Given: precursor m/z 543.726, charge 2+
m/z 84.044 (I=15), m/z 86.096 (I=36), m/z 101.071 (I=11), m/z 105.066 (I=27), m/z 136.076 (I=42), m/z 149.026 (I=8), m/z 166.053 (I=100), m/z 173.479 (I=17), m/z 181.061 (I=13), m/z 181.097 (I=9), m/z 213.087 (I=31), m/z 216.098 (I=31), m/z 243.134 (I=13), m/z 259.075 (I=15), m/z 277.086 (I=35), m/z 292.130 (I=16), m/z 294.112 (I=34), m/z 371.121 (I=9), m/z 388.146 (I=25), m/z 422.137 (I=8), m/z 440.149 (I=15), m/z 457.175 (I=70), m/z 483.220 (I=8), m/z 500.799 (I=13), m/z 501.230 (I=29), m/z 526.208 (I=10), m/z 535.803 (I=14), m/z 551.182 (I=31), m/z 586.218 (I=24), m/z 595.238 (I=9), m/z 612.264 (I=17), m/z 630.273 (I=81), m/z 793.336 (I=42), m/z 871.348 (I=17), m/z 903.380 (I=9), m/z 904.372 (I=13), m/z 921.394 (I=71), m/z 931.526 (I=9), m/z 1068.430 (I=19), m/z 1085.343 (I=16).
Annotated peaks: y1 166.053, y2 294.112, y3 457.175, y4 586.218, y7 871.348, b2 216.098, b4 388.146, b5 501.230, b6 630.273, b7 793.336, b8 921.394, y2-17 277.086, y3-17 440.149, b4-17 371.121, b5-18 483.220, b6-18 612.264, b8-18 903.380, b8-17 904.372, internal LE 243.134, internal YQ 292.130, imm(E-18) 84.044, imm(L/I) 86.096, imm(Q) 101.071, imm(Y) 136.076
Top hit: SQGDLEYQM(ox)
How sure: high
Modified residues: oxidation on M9; Molecular formula: C44H67N11O19S; Matched intensity: 75%; Bonds covered: 6 of 8; Protein match: Junction plakoglobin (JUP, P14923); Organism: Homo sapiens; Stretches of unproven order: S1-Q2, G3-D4

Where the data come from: This sample is of Homo sapiens origin. Conditions of this sample: run type: fraction series; strain: SK-N-MC expressing HLA-A*02:01; material: cells; health: Ewing sarcoma; treatment: untreated; extract: HLA class I peptides (bb7.2 immunoprecipitation); fraction: 5. Digestion enzyme: none used. MS/MS acquired on Orbitrap Fusion.